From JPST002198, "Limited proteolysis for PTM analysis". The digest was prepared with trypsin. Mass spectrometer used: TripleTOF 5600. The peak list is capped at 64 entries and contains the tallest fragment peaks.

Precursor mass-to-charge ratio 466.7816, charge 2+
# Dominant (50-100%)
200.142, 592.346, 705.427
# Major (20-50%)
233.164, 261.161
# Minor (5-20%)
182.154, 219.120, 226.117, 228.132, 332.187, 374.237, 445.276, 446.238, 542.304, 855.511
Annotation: a2 = 200.142, b2 = 228.132, IF-CO internal = 233.164, IF internal = 261.161, y3 = 374.237, y4 = 445.276, FAIN internal = 446.238, b5-NH3 = 542.304, y5 = 592.346, y6 = 705.427
Candidate sequences:
1. NIIFAINK - 99%
Modified residues: none
Monoisotopic mass: 931.5491 Da
Intensity explained: 86%
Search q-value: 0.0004
Protein match: Maltodextrin phosphorylase (malP, P00490)
Protein positions: 584-591
Organism: Escherichia coli
Residues whose order the peaks leave open: N1-I2, I6-K8